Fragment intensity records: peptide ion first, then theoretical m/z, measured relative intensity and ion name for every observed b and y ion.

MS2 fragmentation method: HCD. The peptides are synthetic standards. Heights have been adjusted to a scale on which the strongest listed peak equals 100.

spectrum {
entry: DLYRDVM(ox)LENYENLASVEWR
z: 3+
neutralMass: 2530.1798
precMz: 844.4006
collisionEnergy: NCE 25
M/Z | RelativeIntensity | ion
:-: | :-: | :-:
747.3784 | 100.00 | y6
676.3413 | 68.99 | y5
892.9116 | 62.99 | b14++
974.5054 | 42.99 | y8
714.8268 | 40.99 | b11++
490.2408 | 31.01 | y3
909.4135 | 30.00 | b7
1103.5480 | 29.00 | y9
860.4625 | 25.00 | y7
1151.5402 | 24.00 | b9
1022.4976 | 23.00 | b8
1265.5830 | 23.00 | b10
361.1983 | 21.00 | y2
1266.6113 | 20.00 | y10
589.3093 | 18.01 | y4
762.3781 | 17.00 | b6
836.3696 | 14.00 | b13++
633.2952 | 13.00 | b10++
455.2104 | 11.00 | b7++
633.8093 | 10.00 | y10++
779.3481 | 10.00 | b12++
576.2737 | 9.00 | b9++
1380.6543 | 9.00 | y11
511.7524 | 8.00 | b8++
928.4302 | 7.00 | b15++
1428.6464 | 7.00 | b11
175.1190 | 5.00 | y1
885.4118 | 5.00 | y14++
1557.6890 | 5.00 | b12
229.1183 | 3.00 | b2
548.2827 | 3.00 | b4
663.3097 | 3.00 | b5
1671.7319 | 3.00 | b13
487.7563 | 2.00 | y8++
552.2776 | 2.00 | y9++
755.3521 | 2.00 | y12++
971.9462 | 2.00 | b16++
1509.6969 | 2.00 | y12
690.8307 | 1.00 | y11++
1152.0417 | 1.00 | y18++
}

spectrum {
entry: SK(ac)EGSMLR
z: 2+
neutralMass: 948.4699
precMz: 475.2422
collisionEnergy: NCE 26
M/Z | RelativeIntensity | ion
:-: | :-: | :-:
692.3396 | 100.00 | y6
563.2970 | 40.99 | y5
258.1448 | 37.99 | b2
431.7262 | 14.00 | y7++
387.1874 | 11.00 | b3
175.1190 | 6.00 | y1
419.2435 | 3.00 | y3
506.2755 | 3.00 | y4
288.2030 | 2.00 | y2
}

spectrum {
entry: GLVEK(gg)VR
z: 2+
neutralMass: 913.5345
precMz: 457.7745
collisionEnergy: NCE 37
M/Z | RelativeIntensity | ion
:-: | :-: | :-:
645.3679 | 100.00 | y4
744.4363 | 75.00 | y5
516.3253 | 41.99 | y3
175.1190 | 32.01 | y1
171.1128 | 21.00 | b2
274.1874 | 11.00 | y2
270.1812 | 5.00 | b3
372.7218 | 2.00 | y5++
}

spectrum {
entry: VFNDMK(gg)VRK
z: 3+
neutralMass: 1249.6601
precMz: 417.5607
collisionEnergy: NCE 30
M/Z | RelativeIntensity | ion
:-: | :-: | :-:
576.3032 | 100.00 | y8++
502.7689 | 85.99 | y7++
890.4877 | 29.00 | y6
445.7475 | 27.00 | y6++
388.2340 | 26.00 | y5++
402.2823 | 24.00 | y3
644.4202 | 23.00 | y4
775.4607 | 23.00 | y5
303.2139 | 14.00 | y2
147.1128 | 11.00 | y1
1004.5306 | 8.00 | y7
247.1441 | 7.00 | b2
322.7137 | 3.00 | y4++
}

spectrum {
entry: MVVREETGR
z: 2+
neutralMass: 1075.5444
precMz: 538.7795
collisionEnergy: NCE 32
M/Z | RelativeIntensity | ion
:-: | :-: | :-:
231.1162 | 100.00 | b2
333.1881 | 100.00 | y3
744.3709 | 86.96 | b6
175.1190 | 78.27 | y1
591.2733 | 73.93 | y5
902.4400 | 47.83 | b8
462.2307 | 39.14 | y4
486.2857 | 26.10 | b4
615.3283 | 26.10 | b5
423.7250 | 21.74 | y7++
845.4186 | 21.74 | b7
232.1404 | 17.40 | y2
330.1846 | 8.70 | b3
374.1908 | 8.70 | y6++
473.2592 | 8.70 | y8++
846.4428 | 8.70 | y7
}

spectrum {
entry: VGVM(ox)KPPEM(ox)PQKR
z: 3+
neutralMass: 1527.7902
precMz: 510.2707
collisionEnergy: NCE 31
M/Z | RelativeIntensity | ion
:-: | :-: | :-:
715.3682 | 100.00 | y12++
499.7580 | 91.02 | y8++
637.3232 | 73.00 | y10++
998.5088 | 52.98 | y8
563.8055 | 43.99 | y9++
528.3253 | 34.01 | y4
157.0972 | 28.00 | b2
686.8574 | 18.99 | y11++
175.1190 | 13.00 | y1
256.1656 | 11.00 | b3
338.1840 | 11.00 | y5++
901.4560 | 9.00 | y7
264.6663 | 8.00 | y4++
675.3607 | 8.00 | y5
403.2010 | 7.00 | b4
451.2317 | 6.00 | y7++
501.2434 | 4.00 | b9++
427.7257 | 3.00 | b8++
854.4440 | 3.00 | b8
1126.6038 | 3.00 | y9
303.2139 | 2.00 | y2
531.2960 | 2.00 | b5
363.2044 | 1.00 | b7++
431.2725 | 1.00 | y3
677.8465 | 1.00 | b12++
804.4033 | 1.00 | y6
1001.4794 | 1.00 | b9
}

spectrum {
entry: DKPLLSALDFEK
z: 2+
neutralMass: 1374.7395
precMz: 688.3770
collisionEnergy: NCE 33
M/Z | RelativeIntensity | ion
:-: | :-: | :-:
1132.6249 | 100.00 | y10
922.4880 | 64.01 | y8
566.8160 | 58.01 | y10++
809.4039 | 56.98 | y7
244.1292 | 30.00 | b2
423.2238 | 27.00 | y3
147.1128 | 22.00 | y1
1035.5721 | 22.00 | y9
651.3348 | 18.01 | y5
722.3719 | 18.01 | y6
538.2507 | 17.00 | y4
276.1554 | 11.00 | y2
630.8635 | 10.00 | y11++
953.5302 | 7.00 | b9
454.2660 | 4.00 | b4
341.1819 | 3.00 | b3
838.5033 | 3.00 | b8
654.3821 | 2.00 | b6
725.4192 | 2.00 | b7
1100.5986 | 2.00 | b10
1229.6412 | 2.00 | b11
}

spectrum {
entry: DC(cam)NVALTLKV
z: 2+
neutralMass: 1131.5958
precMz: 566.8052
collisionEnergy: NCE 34
M/Z | RelativeIntensity | ion
:-: | :-: | :-:
276.0649 | 100.00 | b2
246.1812 | 77.00 | y2
390.1078 | 48.00 | b3
644.4341 | 45.00 | y6
460.3130 | 32.01 | y4
857.5455 | 25.00 | y8
359.2653 | 21.00 | y3
489.1762 | 20.00 | b4
573.3970 | 18.99 | y5
743.5026 | 14.00 | y7
118.0863 | 8.00 | y1
560.2133 | 7.00 | b5
509.2917 | 2.00 | y9++
673.2974 | 2.00 | b6
774.3451 | 2.00 | b7
}

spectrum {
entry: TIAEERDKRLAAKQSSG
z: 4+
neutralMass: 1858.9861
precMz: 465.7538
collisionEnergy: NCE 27
M/Z | RelativeIntensity | ion
:-: | :-: | :-:
549.2921 | 100.00 | y15+++
523.3093 | 21.00 | y10++
586.9868 | 13.00 | y16+++
215.1390 | 4.00 | b2
482.5988 | 4.00 | y13+++
525.6130 | 3.00 | y14+++
550.2964 | 3.00 | b9++
}

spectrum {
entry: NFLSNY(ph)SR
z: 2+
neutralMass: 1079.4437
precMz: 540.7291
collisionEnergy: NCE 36
M/Z | RelativeIntensity | ion
:-: | :-: | :-:
706.2556 | 100.00 | y5
819.3397 | 64.01 | y6
262.1186 | 18.99 | b2
619.2236 | 18.01 | y4
175.1190 | 12.00 | y1
375.2027 | 11.00 | b3
505.1806 | 7.00 | y3
262.1510 | 5.00 | y2
966.4081 | 2.00 | y7
}

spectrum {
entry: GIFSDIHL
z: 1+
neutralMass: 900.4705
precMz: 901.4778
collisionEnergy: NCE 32
M/Z | RelativeIntensity | ion
:-: | :-: | :-:
269.1608 | 100.00 | y2
520.2402 | 18.99 | b5
770.3832 | 18.99 | b7
382.2449 | 17.00 | y3
318.1812 | 9.00 | b3
584.3038 | 8.00 | y5
731.3723 | 8.00 | y6
633.3243 | 7.00 | b6
497.2718 | 5.00 | y4
171.1128 | 4.00 | b2
405.2133 | 3.00 | b4
}

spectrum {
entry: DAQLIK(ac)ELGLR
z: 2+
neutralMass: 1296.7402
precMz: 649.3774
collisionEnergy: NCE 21
M/Z | RelativeIntensity | ion
:-: | :-: | :-:
757.4567 | 100.00 | y6
870.5407 | 68.02 | y7
428.2140 | 64.99 | b4
345.2245 | 56.98 | y3
315.1299 | 50.98 | b3
541.2980 | 45.00 | b5
983.6248 | 42.99 | y8
556.3453 | 41.99 | y9++
587.3511 | 38.99 | y5
953.5302 | 23.00 | b8
711.4036 | 21.00 | b6
458.3085 | 18.99 | y4
288.2030 | 18.01 | y2
175.1190 | 17.00 | y1
840.4462 | 14.00 | b7
1010.5517 | 11.00 | b9
187.0713 | 9.00 | b2
492.3160 | 7.00 | y8++
1123.6357 | 7.00 | b10
435.7740 | 3.00 | y7++
591.8639 | 3.00 | y10++
1111.6833 | 3.00 | y9
}

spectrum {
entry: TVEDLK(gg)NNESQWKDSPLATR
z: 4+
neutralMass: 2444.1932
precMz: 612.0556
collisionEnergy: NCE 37
M/Z | RelativeIntensity | ion
:-: | :-: | :-:
759.3995 | 100.00 | y7
557.3406 | 70.02 | y5
644.3726 | 70.02 | y6
201.1234 | 41.99 | b2
347.2037 | 34.01 | y3
460.2878 | 21.00 | y4
175.1190 | 13.00 | y1
279.1739 | 11.00 | y5++
276.1666 | 10.00 | y2
445.1929 | 9.00 | b4
944.4690 | 7.00 | y15++
823.4001 | 4.00 | y14++
1244.5753 | 3.00 | b10
430.2263 | 2.00 | y11+++
444.2509 | 2.00 | y8++
644.8359 | 2.00 | y11++
766.3786 | 2.00 | y13++
1073.5739 | 2.00 | y9
}